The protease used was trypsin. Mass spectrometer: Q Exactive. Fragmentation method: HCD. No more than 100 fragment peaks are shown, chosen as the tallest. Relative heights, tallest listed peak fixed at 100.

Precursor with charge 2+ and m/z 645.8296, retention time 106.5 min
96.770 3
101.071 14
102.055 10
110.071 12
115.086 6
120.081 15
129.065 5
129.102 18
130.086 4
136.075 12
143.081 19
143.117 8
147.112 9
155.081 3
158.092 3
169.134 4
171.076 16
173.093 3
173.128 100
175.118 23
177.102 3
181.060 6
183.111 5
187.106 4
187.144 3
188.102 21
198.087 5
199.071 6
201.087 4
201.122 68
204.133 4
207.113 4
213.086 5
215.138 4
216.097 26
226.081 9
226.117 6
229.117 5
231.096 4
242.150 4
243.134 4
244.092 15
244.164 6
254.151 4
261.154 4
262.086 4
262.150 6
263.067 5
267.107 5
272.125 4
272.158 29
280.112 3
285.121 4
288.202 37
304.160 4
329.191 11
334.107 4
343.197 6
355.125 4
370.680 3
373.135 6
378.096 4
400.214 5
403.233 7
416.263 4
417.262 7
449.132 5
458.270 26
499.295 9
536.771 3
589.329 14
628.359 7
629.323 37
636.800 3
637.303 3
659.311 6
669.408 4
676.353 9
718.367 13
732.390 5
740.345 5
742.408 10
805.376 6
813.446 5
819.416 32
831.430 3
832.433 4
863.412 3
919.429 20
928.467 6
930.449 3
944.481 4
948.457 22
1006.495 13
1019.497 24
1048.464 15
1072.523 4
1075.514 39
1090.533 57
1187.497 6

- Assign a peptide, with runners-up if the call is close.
    TVAAETESVDIR (very high)

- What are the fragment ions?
  102.055 = immonium E, 115.086 = internal AA-CO, 143.081 = internal AA, 158.092 = y1-NH3, 173.093 = internal AE-CO, 173.128 = a2, 175.118 = y1, 183.111 = b2-H2O, 187.106 = internal SV, 201.087 = internal AE, 201.122 = b2, 213.086 = internal ET-H2O, 229.117 = internal DI, 231.096 = internal ET, 242.150 = internal VAA, 244.164 = a3, 254.151 = b3-H2O, 272.125 = internal AAE, 272.158 = b3, 288.202 = y2, 343.197 = b4, 403.233 = y3, 589.329 = y5, 718.367 = y6, 819.416 = y7, 930.449 = y8-H2O, 948.457 = y8, 1019.497 = y9, 1072.523 = y10-H2O, 1090.533 = y10

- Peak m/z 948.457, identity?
  It is y8 at m/z 948.457: the last 8 residues (ETESVDIR), charge 1+.